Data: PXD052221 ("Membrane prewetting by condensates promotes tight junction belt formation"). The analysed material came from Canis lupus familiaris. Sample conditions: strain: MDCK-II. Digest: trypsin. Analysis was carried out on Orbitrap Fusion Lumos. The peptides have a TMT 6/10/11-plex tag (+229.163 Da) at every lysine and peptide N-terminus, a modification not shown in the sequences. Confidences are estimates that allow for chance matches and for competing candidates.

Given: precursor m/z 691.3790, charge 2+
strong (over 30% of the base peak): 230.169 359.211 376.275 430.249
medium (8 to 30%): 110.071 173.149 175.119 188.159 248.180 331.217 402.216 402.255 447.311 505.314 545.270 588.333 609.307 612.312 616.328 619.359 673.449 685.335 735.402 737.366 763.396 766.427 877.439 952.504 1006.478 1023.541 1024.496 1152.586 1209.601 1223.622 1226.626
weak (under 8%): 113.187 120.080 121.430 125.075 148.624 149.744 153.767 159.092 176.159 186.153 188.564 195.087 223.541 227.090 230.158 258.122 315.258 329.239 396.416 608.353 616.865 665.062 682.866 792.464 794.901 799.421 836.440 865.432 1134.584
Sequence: EAWFNEK, 0.99
PTMs: only the fixed ones | Formula: C59[13C]8H98N12[15N]2O17 | Precursor error: -0.7 ppm | Intensity explained: 55% | Cleavage: one end was not made by the enzyme
Peaks accounted for: 376.275 (y1) | 505.314 (y2) | 619.359 (y3) | 766.427 (y4) | 952.504 (y5) | 1023.541 (y6) | 359.211 (b1) | 430.249 (b2) | 616.328 (b3) | 763.396 (b4) | 877.439 (b5) | 1006.478 (b6) | 331.217 (a1) | 402.255 (a2) | 588.333 (a3) | 735.402 (a4) | 682.866 (prec-NH3(2+)) | 258.122 (internal AW) | 120.080 (imm. F) | 159.092 (imm. W) | 230.169 (tag ion)